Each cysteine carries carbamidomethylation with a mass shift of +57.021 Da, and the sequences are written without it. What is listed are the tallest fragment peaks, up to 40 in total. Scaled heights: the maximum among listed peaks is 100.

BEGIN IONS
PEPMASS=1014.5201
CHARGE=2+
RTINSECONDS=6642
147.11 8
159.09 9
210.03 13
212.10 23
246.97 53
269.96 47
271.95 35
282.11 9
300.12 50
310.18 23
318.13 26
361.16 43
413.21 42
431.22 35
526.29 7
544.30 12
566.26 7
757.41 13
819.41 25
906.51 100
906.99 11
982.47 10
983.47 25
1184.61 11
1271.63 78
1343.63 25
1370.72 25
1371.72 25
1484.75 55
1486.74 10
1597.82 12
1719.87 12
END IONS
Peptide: DTTILNVSYDPTRELYK
ID confidence: toss-up, 50%
Next best: DTTLLNVSYDPTRELYK - toss-up, 50%
Fragment annotation for the leading candidate:
* 147.11 = y1
* 310.18 = y2
* 906.51 = y7
* 1184.61 = y9
* 1271.63 = y10
* 1370.72 = y11
* 1484.75 = y12
* 1597.82 = y13
* 318.13 = b3
* 431.22 = b4
* 544.30 = b5
* 757.41 = b7
* 300.12 = b3-H2O
* 413.21 = b4-H2O
* 526.29 = b5-H2O
* 1371.72 = y11 13C

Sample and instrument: Protease used: trypsin. Instrument for these spectra: Q Exactive.